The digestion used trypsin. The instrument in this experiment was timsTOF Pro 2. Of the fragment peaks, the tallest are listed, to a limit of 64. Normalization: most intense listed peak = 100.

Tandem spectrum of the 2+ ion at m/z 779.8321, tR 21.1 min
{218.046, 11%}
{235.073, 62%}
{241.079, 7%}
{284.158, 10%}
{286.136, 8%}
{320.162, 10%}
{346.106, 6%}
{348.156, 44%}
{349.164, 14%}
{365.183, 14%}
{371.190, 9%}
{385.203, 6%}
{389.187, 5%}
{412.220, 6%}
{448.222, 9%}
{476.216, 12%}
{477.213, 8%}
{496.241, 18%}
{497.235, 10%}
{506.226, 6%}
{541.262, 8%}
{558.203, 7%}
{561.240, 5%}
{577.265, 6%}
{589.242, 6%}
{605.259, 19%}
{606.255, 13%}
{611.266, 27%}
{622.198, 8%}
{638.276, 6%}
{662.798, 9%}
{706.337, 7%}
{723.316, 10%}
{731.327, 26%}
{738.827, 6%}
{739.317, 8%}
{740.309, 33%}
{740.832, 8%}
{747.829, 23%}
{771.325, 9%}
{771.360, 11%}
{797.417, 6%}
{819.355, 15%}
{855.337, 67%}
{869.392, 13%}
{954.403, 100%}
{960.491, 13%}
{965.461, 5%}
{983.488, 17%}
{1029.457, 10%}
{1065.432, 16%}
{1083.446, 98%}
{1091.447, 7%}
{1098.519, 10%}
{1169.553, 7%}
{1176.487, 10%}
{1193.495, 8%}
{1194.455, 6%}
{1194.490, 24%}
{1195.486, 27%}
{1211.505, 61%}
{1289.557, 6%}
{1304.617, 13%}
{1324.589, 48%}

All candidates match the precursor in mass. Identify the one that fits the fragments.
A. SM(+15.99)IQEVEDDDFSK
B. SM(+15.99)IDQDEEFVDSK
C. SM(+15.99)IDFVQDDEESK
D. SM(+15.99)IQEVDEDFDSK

Answer: D

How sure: very strong, 99%
Assignments:
235.07	b2+
284.16	b3-CH4SO+
320.16	a3+
348.16	b3+
371.19	internal-IQE
389.19	internal-M(+15.99)IQ
412.22	b4-CH4SO+
448.22	a4+
476.22	b4+
496.24	y4+
541.26	b5-CH4SO+
577.27	a5+
605.26	b5+
606.26	y10++
611.27	y5+
662.80	y11++
740.31	y6+
747.83	p-CH4SO++
771.33	p-NH3++
819.36	b7+
855.34	y7+
954.40	y8+
1065.43	y9-H2O+
1083.45	y9+
1193.50	y10-H2O+
1211.51	y10+
1324.59	y11+